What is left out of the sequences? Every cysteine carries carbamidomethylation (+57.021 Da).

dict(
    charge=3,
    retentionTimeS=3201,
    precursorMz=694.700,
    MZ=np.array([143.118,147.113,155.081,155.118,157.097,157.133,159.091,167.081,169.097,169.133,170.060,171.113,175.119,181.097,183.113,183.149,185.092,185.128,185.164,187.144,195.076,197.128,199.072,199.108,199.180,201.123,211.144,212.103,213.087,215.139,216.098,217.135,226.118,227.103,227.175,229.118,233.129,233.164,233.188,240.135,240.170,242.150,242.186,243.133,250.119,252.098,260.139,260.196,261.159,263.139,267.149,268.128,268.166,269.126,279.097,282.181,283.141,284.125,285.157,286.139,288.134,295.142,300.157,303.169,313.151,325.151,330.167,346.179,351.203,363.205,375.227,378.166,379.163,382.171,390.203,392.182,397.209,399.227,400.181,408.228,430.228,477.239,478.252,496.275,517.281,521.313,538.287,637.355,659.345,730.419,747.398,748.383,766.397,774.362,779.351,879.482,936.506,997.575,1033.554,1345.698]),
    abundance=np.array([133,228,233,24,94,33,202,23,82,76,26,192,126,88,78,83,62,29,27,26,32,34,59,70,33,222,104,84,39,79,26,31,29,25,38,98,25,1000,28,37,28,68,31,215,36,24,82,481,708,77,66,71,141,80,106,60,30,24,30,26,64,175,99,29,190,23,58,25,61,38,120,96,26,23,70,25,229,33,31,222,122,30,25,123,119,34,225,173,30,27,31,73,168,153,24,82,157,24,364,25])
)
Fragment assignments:
ion	m/z
y1	147.11
y2	260.20
y3	375.23
y4	538.29
y5	637.36
y6	766.40
y7	879.48
y8	936.51
y9	1033.55
y9^2+	517.28
y12	1345.70
b2	261.16
b3	408.23
b4	521.31
y2-18	242.19
y6-18	748.38
a2	233.16
int GL-28	143.12
int PG	155.08
int SP-28	157.10
int SP-18	167.08
int GL	171.11
int PT-18	181.10
int SP	185.09
int PT	199.11
int EV-28	201.12
int NP	212.10
int LE-28	215.14
int TN	216.10
int EV	229.12
int LE	243.13
int VY	263.14
int FF-28	267.15
int SPT-18	268.13
int PGL	268.17
int NPG	269.13
int YD	279.10
int SPT	286.14
int FF	295.14
int GLE	300.16
int PTN	313.15
int LES	330.17
int VYD	378.17
int FLE	390.20
int EVY	392.18
int PGLE	397.21
int GLEV	399.23
int SPTN	400.18
int PGLEV	496.28
Top hit: LFFLESPTNPGLEVYDLK
Estimated confidence: confident
Alternative assignments: none
Monoisotopic mass: 2081.0721 Da
Matched intensity: 75%
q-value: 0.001

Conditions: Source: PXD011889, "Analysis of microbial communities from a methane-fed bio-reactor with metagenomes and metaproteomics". Experimental condition: organism: bioreactor microbial community (Methylocystis, Pseudoxanthomonas, Meiothermus); treatment: methane with selenate as electron acceptor. For digestion, trypsin was used. Spectra were acquired by HCD fragmentation; the instrument was Q Exactive Plus.